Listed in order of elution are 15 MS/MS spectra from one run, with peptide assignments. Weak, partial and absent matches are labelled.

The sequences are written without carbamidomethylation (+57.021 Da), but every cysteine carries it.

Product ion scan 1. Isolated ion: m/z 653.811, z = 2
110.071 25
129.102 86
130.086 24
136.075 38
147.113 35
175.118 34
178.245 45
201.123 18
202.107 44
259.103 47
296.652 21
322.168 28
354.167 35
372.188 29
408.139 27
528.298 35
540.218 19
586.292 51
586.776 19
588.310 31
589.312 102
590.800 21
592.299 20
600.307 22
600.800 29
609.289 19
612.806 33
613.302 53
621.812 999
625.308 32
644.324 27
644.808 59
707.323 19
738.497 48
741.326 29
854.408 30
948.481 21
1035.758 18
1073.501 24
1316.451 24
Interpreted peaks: {"175.118": "y1", "592.299": "y4", "707.323": "y5", "354.167": "y5^2+", "625.308": "y10^2+", "259.103": "b3", "372.188": "b4", "600.307": "b6", "528.298": "y4-64", "322.168": "y5-64^2+", "621.812": "precursor-64^2+", "644.808": "precursor-18^2+"}
Leading candidate: GNSLIDDM(ox)NRR
Certainty: 90%
Theoretical neutral mass: 1305.6095 Da
Neutral mass: 1305.607 Da
Order not shown by the fragments: N2-S3, I5-D6, M8-R10

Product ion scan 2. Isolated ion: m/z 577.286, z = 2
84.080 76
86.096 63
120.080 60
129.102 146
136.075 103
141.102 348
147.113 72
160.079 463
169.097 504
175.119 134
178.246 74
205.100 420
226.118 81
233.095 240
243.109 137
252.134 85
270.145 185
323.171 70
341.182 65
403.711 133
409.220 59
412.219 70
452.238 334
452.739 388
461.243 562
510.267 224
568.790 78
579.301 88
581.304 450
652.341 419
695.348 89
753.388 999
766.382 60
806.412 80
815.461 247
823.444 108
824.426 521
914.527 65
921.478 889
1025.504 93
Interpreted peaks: {"175.119": "y1", "409.220": "y3", "510.267": "y4", "581.304": "y5", "652.341": "y6", "753.388": "y7", "824.426": "y8", "921.478": "y9", "461.243": "y9^2+", "233.095": "b2", "806.412": "y8-18", "403.711": "y8-18^2+", "452.238": "y9-18^2+", "205.100": "a2", "141.102": "int. PA-28", "169.097": "int. PA", "252.134": "int. TPA-18", "270.145": "int. TPA", "341.182": "int. PATA", "412.219": "int. PATAA", "120.080": "immonium F"}
Leading candidate: MTPATAATSFR
Certainty: 99%
Theoretical neutral mass: 1152.5597 Da
Neutral mass: 1152.557 Da
Order not shown by the fragments: M1-T2, S9-F10

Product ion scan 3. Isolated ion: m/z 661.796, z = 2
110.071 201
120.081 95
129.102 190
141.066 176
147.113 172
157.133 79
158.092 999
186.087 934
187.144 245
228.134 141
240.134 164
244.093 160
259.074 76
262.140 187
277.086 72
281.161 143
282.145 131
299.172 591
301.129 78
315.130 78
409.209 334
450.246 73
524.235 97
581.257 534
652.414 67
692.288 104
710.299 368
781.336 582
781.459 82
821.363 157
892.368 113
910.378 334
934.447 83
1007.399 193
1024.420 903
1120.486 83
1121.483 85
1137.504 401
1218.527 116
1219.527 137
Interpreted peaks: {"147.113": "y1", "262.140": "y2", "409.209": "y3", "524.235": "y4", "581.257": "y5", "710.299": "y6", "781.336": "y7", "910.378": "y8", "1024.420": "y9", "1137.504": "y10", "186.087": "b2", "299.172": "b3", "129.102": "y1-18", "692.288": "y6-18", "892.368": "y8-18", "1007.399": "y9-17", "1120.486": "y10-17", "281.161": "b3-18", "282.145": "b3-17", "158.092": "a2", "228.134": "int. LN", "244.093": "int. NE", "315.130": "int. NEA", "120.081": "immonium F", "1121.483": "y10-17 13C"}
Leading candidate: NALNEAEGDFDK
Certainty: 99%
Theoretical neutral mass: 1321.5786 Da
Neutral mass: 1321.577 Da
Order not shown by the fragments: N1-A2

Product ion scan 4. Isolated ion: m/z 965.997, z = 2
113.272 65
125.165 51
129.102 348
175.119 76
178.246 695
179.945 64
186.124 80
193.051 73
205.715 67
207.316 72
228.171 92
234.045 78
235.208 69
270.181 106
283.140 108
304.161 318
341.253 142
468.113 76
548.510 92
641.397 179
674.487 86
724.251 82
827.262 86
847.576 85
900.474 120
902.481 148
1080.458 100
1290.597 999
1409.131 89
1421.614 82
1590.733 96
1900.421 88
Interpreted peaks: {"175.119": "y1", "304.161": "y2", "1080.458": "y9", "1290.597": "y11", "1590.733": "y14", "228.171": "b2", "341.253": "b3", "641.397": "b6", "186.124": "int. GK"}
Leading candidate: VKIDGKPLSEMNLSDER
Certainty: 90%
Theoretical neutral mass: 1929.9830 Da
Neutral mass: 1929.979 Da
Order not shown by the fragments: V1-K2, D4-K6, P7-L8, S9-D15

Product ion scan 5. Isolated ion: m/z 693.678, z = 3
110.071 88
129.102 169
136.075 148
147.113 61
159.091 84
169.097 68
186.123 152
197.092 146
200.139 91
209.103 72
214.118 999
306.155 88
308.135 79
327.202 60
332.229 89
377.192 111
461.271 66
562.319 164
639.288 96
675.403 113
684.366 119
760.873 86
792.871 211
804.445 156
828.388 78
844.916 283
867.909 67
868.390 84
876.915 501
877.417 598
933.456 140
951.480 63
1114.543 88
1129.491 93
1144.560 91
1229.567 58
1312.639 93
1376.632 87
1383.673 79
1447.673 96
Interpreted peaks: {"147.113": "y1", "332.229": "y3", "461.271": "y4", "562.319": "y5", "675.403": "y6", "804.445": "y7", "951.480": "y8", "1114.543": "y9", "1229.567": "y10", "1376.632": "y11", "1447.673": "y12", "792.871": "y13^2+", "828.388": "y14^2+", "876.915": "y15^2+", "933.456": "y16^2+", "214.118": "b2", "327.202": "b3", "129.102": "y1-18", "1312.639": "y11-64", "1383.673": "y12-64", "760.873": "y13-64^2+", "844.916": "y15-64^2+", "867.909": "y15-18^2+", "197.092": "b2-17", "186.123": "a2", "169.097": "int. PA", "209.103": "int. AH", "306.155": "int. PAH", "377.192": "int. PAHA", "639.288": "int. PAHAFD", "110.071": "immonium H", "136.075": "immonium Y", "877.417": "y15^2+ 13C"}
Leading candidate: VNIPAHAFDYM(ox)ELTEGKK
Certainty: 99%
Theoretical neutral mass: 2078.0143 Da
Neutral mass: 2078.012 Da
Order not shown by the fragments: V1-N2, G16-K17

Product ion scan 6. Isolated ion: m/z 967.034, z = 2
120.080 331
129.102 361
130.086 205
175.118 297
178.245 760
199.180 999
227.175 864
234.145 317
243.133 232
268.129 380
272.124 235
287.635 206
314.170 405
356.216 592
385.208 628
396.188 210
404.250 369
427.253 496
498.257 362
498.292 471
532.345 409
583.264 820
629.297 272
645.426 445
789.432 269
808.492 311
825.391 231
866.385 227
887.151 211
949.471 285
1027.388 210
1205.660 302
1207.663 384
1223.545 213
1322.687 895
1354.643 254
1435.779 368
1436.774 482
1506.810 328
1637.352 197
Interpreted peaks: {"234.145": "y2", "404.250": "y4", "532.345": "y5", "645.426": "y6", "808.492": "y7", "1207.663": "y11", "1322.687": "y12", "1435.779": "y13", "1506.810": "y14", "789.432": "y15^2+", "227.175": "b2", "356.216": "b3", "427.253": "b4", "498.292": "b5", "129.102": "y1-18", "130.086": "y1-17", "199.180": "a2", "243.133": "int. IE", "272.124": "int. EAA", "314.170": "int. IEA", "385.208": "int. IEAA", "1436.774": "y13 13C"}
Leading candidate: IIEAAIDGNDIYLKGISK
Certainty: 50%
Lower-ranked matches: IIEAALDGNDIYLKGISK (50%)
The sequence fits with Ile and with Leu.
Neutral mass: 1932.053 Da

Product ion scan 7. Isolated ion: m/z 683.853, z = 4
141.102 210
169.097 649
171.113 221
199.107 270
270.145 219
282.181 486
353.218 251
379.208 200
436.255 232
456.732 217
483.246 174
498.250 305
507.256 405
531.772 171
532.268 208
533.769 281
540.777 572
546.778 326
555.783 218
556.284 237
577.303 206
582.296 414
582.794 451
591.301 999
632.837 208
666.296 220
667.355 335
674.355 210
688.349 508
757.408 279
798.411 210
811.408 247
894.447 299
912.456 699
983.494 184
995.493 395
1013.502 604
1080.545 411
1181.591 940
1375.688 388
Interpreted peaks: {"1375.688": "y11", "688.349": "y11^2+", "757.408": "b7", "379.208": "b7^2+"}
Leading candidate: LHHAQVAIENMLPYESM(ox)LEHILK
Certainty: 60%
Neutral mass: 2731.383 Da

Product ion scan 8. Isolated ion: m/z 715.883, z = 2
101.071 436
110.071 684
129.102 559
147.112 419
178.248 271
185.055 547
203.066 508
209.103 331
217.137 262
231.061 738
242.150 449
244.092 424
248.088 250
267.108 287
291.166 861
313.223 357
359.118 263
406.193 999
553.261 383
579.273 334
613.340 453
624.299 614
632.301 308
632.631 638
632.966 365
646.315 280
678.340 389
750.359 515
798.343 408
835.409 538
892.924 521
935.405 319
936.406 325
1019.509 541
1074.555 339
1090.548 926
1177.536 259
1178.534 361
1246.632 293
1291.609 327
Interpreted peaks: {"579.273": "y4", "678.340": "y5", "1019.509": "y8", "1090.548": "y9", "1246.632": "y11", "242.150": "b3"}
Leading candidate: LAGVANNLVCLMR
Certainty: 99%
Theoretical neutral mass: 1429.7534 Da
Neutral mass: 1429.751 Da
Order not shown by the fragments: L1-A2, N6-L8, C10-R13

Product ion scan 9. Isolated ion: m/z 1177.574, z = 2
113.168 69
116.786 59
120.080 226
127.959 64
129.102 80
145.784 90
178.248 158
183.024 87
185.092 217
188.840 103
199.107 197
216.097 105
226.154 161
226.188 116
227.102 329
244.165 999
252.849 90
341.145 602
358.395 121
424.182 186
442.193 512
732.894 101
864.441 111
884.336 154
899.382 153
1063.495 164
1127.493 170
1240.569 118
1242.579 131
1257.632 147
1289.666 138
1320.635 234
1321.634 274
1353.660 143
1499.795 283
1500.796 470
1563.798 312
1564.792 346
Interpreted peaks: {"244.165": "y2", "899.382": "y7", "1127.493": "y9", "1240.569": "y10", "1353.660": "y11", "1563.798": "y13", "129.102": "y1-18", "226.154": "y2-18", "1063.495": "y9-64", "1289.666": "y11-64", "1499.795": "y13-64", "185.092": "b2-18", "341.145": "int. PEN", "442.193": "int. PENT", "120.080": "immonium F", "1500.796": "y13-64 13C", "1564.792": "y13 13C"}
Leading candidate: TTFPENTPILILDEM(ox)TYDPK
Certainty: 90%
Theoretical neutral mass: 2353.1399 Da
Neutral mass: 2353.133 Da
Order not shown by the fragments: T1-T7, P8-I9, L12-D13, E14-D18, P19-K20

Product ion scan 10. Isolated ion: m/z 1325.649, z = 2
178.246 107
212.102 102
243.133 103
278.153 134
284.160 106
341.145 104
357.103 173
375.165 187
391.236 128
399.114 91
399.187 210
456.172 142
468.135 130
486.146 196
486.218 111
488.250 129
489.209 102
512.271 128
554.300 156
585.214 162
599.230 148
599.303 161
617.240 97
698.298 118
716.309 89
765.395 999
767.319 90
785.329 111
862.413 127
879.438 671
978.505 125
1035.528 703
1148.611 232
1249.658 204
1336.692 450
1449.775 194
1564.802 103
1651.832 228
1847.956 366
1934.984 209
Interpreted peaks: {"278.153": "y2", "391.236": "y3", "554.300": "y4", "765.395": "y6", "879.438": "y7", "978.505": "y8", "1035.528": "y9", "1148.611": "y10", "1249.658": "y11", "1336.692": "y12", "1449.775": "y13", "1564.802": "y14", "1651.832": "y15", "1847.956": "y17", "1934.984": "y18", "243.133": "b2", "617.240": "b6", "716.309": "b7", "862.413": "y7-17", "599.230": "b6-18", "698.298": "b7-18", "785.329": "b8-18", "212.102": "int. NP", "284.160": "int. VSP", "375.165": "int. PNY", "399.187": "int. PVSD", "488.250": "int. PNYL", "489.209": "int. NPNY", "512.271": "int. PVSDI", "599.303": "int. PVSDIS"}
Leading candidate: IEDDGSVSPVSDISTLGVNPNYLMK
Certainty: 99%
Theoretical neutral mass: 2649.2844 Da
Neutral mass: 2649.283 Da
Order not shown by the fragments: I1-E2, D3-S6, P9-V10, P20-N21, M24-K25

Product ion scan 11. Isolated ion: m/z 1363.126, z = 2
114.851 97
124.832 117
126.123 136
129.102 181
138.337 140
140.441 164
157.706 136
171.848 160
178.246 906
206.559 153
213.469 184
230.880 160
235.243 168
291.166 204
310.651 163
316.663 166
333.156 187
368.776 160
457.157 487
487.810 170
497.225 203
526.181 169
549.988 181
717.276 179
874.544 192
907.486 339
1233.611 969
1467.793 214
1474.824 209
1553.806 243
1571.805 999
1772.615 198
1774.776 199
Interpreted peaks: {"291.166": "y3", "907.486": "y9", "1233.611": "y12", "1571.805": "y16", "333.156": "b3", "129.102": "y1-18", "1553.806": "y16-18", "457.157": "int. PDED"}
Leading candidate: FANPDEDSFMPAGLPNDFGGEIIGSK
Certainty: 60%
Neutral mass: 2724.237 Da

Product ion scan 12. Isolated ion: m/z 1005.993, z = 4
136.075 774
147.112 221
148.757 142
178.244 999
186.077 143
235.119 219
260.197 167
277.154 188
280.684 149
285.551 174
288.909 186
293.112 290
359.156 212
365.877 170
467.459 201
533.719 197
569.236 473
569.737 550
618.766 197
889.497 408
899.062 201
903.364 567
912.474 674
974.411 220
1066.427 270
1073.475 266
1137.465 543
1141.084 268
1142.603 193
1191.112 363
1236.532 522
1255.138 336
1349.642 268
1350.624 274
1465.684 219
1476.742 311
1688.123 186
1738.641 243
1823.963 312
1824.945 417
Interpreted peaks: {"147.112": "y1", "260.197": "y2", "889.497": "y8", "1476.742": "y14", "912.474": "y17^2+", "1141.084": "y21^2+", "1255.138": "y23^2+", "903.364": "b8", "1066.427": "b9", "533.719": "b9^2+", "1137.465": "b10", "569.236": "b10^2+", "1236.532": "b11", "618.766": "b11^2+", "1350.624": "b24-17^2+", "235.119": "int. PH", "277.154": "int. IY", "293.112": "int. YE", "359.156": "int. TEQ", "136.075": "immonium Y", "569.737": "b10^2+ 13C"}
Leading candidate: GM(ox)HDDFAIYAVLYEVTEQVPHLDGTNSLTSDNIVLK
Certainty: 90%
Theoretical neutral mass: 4019.9463 Da
Neutral mass: 4019.943 Da
Order not shown by the fragments: G1-I8, L12-Y13, E14-V15, T16-V19, P20-L22, D23-L28, T29-V34

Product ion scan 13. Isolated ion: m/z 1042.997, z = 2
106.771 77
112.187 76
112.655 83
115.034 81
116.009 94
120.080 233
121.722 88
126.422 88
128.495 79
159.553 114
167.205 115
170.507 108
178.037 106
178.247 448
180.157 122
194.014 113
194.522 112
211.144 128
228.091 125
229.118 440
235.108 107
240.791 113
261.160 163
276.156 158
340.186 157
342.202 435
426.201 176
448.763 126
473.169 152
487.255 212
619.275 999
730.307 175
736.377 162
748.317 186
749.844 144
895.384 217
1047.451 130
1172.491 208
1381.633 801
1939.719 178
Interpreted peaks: {"276.156": "y2", "619.275": "y5", "748.317": "y6", "895.384": "y7", "1381.633": "y11", "229.118": "b2", "342.202": "b3", "730.307": "y6-18", "211.144": "int. PL", "235.108": "int. FS", "261.160": "int. LF", "340.186": "int. PLE", "473.169": "int. EPDM", "487.255": "int. PLEF", "120.080": "immonium F"}
Leading candidate: LDLFSQPLEFFEPDMEK
Certainty: 90%
Theoretical neutral mass: 2083.9812 Da
Neutral mass: 2083.979 Da
Order not shown by the fragments: L1-D2, F4-Q6, P7-F10, P13-M15, E16-K17

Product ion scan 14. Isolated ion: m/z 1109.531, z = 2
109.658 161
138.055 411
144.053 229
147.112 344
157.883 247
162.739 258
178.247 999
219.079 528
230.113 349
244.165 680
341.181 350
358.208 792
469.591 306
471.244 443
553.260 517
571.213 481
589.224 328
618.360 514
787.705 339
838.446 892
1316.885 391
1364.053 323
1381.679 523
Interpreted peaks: {"147.112": "y1", "244.165": "y2", "358.208": "y3", "618.360": "y5", "838.446": "y7", "1381.679": "y11", "219.079": "b2", "341.181": "y3-17", "230.113": "int. TQ"}
Leading candidate: AM(ox)TQEFIDEWLGYFINPK
Certainty: 90%
Theoretical neutral mass: 2217.0452 Da
Neutral mass: 2217.047 Da
Order not shown by the fragments: A1-M2, T3-I7, D8-L11, G12-Y13, F14-I15

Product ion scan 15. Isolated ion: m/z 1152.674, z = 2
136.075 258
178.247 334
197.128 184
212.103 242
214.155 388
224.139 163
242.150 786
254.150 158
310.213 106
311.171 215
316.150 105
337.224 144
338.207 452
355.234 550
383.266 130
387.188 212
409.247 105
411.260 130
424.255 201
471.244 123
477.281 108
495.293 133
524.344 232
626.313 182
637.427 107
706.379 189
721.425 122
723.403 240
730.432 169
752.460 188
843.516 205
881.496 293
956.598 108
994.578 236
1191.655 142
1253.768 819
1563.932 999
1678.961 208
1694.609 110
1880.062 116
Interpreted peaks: {"730.432": "y6", "843.516": "y7", "956.598": "y8", "1253.768": "y11", "1563.932": "y14", "1678.961": "y15", "242.150": "b2", "355.234": "b3", "224.139": "b2-18", "337.224": "b3-18", "338.207": "b3-17", "409.247": "b4-17", "495.293": "b5-18", "723.403": "b7-18", "214.155": "a2", "197.128": "int. VP", "212.103": "int. PN", "311.171": "int. PNV", "316.150": "int. SLD", "387.188": "int. ASLD", "411.260": "int. PSLI", "471.244": "int. ILDE", "524.344": "int. PSLII", "637.427": "int. PSLIIL"}
Leading candidate: QLIASLDPNVPSLIILDEILK
Certainty: 90%
Theoretical neutral mass: 2303.3352 Da
Neutral mass: 2303.333 Da
Order not shown by the fragments: Q1-L2, A4-L6, P8-V10, P11-L13, L16-K21

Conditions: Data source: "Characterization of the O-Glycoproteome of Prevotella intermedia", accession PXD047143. Taxonomy: Prevotella intermedia ATCC 25611 = DSM 20706. Proteolytic enzyme: trypsin. Mass spectrometer: Orbitrap Fusion Lumos.